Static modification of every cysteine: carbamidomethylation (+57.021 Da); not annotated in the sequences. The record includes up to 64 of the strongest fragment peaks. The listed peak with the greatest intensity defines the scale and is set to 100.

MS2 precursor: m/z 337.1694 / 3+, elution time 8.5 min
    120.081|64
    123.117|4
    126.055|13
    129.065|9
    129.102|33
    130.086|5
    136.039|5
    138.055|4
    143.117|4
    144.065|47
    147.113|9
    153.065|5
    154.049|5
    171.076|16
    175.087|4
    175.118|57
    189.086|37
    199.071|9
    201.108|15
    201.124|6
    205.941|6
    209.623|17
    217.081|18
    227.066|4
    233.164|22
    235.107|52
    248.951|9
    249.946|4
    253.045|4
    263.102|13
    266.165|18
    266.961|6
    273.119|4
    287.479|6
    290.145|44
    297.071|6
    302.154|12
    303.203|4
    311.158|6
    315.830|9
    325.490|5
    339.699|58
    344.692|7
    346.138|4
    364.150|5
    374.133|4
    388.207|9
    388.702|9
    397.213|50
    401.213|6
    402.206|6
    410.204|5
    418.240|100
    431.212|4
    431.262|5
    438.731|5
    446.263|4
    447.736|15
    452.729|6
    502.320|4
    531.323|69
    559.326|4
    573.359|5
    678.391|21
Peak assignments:
120.081	immonium F
175.118	y1+
189.086	a2+
199.071	b2-H2O+
201.108	y3-NH3++
209.623	y3++
217.081	b2+
235.107	int. DF-CO
263.102	int. DF
266.165	y4++
273.119	y2-NH3+
290.145	y2+
339.699	y5++
346.138	int. TDF-H2O
364.150	int. TDF
388.207	y6-H2O++
388.702	y6-NH3++
397.213	y6++
401.213	y3-NH3+
418.240	y3+
438.731	y7-H2O++
447.736	y7++
531.323	y4+
678.391	y5+
Potential peptides:
  DTDFIKDR (0.99)
Molecular formula: C43H68N12O16 | Calculated monoisotopic mass: 1008.4876 Da | Share of listed intensity explained: 68% | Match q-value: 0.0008 | Protein: Inosine-5'-monophosphate dehydrogenase (impdh, Q54QQ0) | Position in protein: 168-175 | Protein's organism: Dictyostelium discoideum

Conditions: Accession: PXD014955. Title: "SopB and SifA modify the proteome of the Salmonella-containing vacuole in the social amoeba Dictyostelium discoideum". Species listed for the study: Dictyostelium discoideum and Salmonella enterica subsp. enterica serovar Typhimurium str. 14028S. Sample details: fraction: gel slice 5. Protein digestion was performed with trypsin. For these measurements the instrument was Q Exactive and fragmentation was done by HCD.